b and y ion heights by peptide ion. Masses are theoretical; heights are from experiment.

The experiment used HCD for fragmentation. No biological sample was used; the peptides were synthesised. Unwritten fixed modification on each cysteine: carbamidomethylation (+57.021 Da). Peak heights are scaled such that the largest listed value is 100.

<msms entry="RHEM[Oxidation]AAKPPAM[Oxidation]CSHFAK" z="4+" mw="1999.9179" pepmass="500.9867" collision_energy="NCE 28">
<mz_array>147.1128 212.1086 218.1499 285.6263 294.1673 313.1606 321.1448 365.2183 387.8442 418.2024 420.7109 423.2099 430.5425 448.6913 469.2373 502.2773 526.9124 532.7363 546.2429 553.2822 569.9266 570.2453 581.2626 589.3093 595.2657 618.9447 641.2824 645.3101 712.3195 716.3472 749.3399 750.3312 818.8607 840.4145 896.3753</mz_array>
<intensity_array>54 36 28 38 35 12 40 18 45 11 9 28 14 9 41 15 15 24 81 20 10 13 100 17 28 39 9 24 36 37 25 17 28 21 12</intensity_array>
<assignment>"y1" "b3 2+" "y2" "b4 2+" "b2" "b8 3+" "b5 2+" "y3" "y10 3+" "b11 3+" "b7 2+" "b3" "y11 3+" "y7 2+" "b8 2+" "y4" "y14 3+" "y9 2+" "b14 3+" "b10 2+" "y15 3+" "b4" "y10 2+" "y5" "b15 3+" "b16 3+" "b5" "y11 2+" "b6" "y13 2+" "y6" "b13 2+" "b14 2+" "b7" "y7"</assignment>
</msms>

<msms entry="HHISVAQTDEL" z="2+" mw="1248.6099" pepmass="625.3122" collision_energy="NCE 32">
<mz_array>132.1019 261.1445 275.1251 323.1770 387.2063 388.2092 437.7301 475.2412 477.2191 495.2436 559.7649 574.3096 645.3467 773.4053 874.4530 989.4799 1118.5225</mz_array>
<intensity_array>29 12 51 24 49 33 13 12 16 55 11 64 100 82 18 66 26</intensity_array>
<assignment>"y1" "y2" "b2" "b6 2+" "b7 2+" "b3" "b8 2+" "b4" "y4" "b9 2+" "b10 2+" "b5" "b6" "b7" "b8" "b9" "b10"</assignment>
</msms>

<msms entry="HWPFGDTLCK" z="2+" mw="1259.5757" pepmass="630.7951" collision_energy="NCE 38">
<mz_array>147.1128 307.1435 324.1455 420.2275 469.2260 521.2752 636.3021 693.3236 740.3151 840.3920 937.4448 1123.5240</mz_array>
<intensity_array>13 55 100 13 3 22 4 19 2 14 55 4</intensity_array>
<assignment>"y1" "y2" "b2" "y3" "y8 2+" "y4" "y5" "y6" "b6" "y7" "y8" "y9"</assignment>
</msms>

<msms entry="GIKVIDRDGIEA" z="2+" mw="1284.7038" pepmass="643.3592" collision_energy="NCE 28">
<mz_array>171.1128 219.0975 299.2078 332.1816 389.2031 398.2762 449.2613 477.7720 511.3603 534.3140 558.3064 598.8353 614.8484 660.3311 775.3581 782.4883 888.4421 897.5153 954.5367 987.5106 1067.6207 1115.6055</mz_array>
<intensity_array>9 8 13 3 2 53 14 9 11 21 100 58 3 20 28 4 91 9 7 84 15 15</intensity_array>
<assignment>"b2" "y2" "b3" "y3" "y4" "b4" "b8 2+" "b9 2+" "b5" "b10 2+" "y10 2+" "b11 2+" "y11 2+" "y6" "y7" "b7" "y8" "b8" "b9" "y9" "b10" "y10"</assignment>
</msms>